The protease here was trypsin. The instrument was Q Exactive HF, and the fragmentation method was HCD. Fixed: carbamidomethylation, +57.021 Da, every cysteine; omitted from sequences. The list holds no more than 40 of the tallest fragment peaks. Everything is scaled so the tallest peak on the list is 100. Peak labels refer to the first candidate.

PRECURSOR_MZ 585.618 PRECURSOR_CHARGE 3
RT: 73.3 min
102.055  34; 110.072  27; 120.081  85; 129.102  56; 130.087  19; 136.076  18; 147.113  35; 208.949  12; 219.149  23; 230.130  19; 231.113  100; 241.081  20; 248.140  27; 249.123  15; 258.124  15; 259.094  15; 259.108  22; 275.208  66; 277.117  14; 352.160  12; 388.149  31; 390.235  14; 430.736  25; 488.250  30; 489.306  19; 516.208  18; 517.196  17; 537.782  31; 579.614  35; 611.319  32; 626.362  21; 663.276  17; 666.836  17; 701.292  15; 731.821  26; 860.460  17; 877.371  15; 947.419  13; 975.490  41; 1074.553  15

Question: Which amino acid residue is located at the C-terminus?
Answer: Lysine, written K.

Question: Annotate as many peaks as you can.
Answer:
147.11 y1
275.21 y2
390.24 y3
489.31 y4
626.36 y5
860.46 y7
430.74 y7++
975.49 y8
488.25 y8++
1074.55 y9
537.78 y9++
611.32 y10++
129.10 y1-H2O
130.09 y1-NH3
666.84 y11-H2O++
258.12 b2-H2O
259.11 b2-NH3
388.15 b3-NH3
516.21 b4-H2O
517.20 b4-NH3
663.28 b5-H2O
877.37 b7-H2O
731.82 b12-H2O++
248.14 a2
579.61 prec-H2O+++
241.08 internal EE-H2O
249.12 internal FE-CO
259.09 internal EE
277.12 internal FE
352.16 internal HVD
102.06 Imm-E
110.07 Imm-H
120.08 Imm-F

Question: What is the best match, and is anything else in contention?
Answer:
1. QFEEFVDSFHVDKK, 99%

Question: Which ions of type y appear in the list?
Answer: y1, y2, y3, y4, y5, y7, y8, y9 and y10.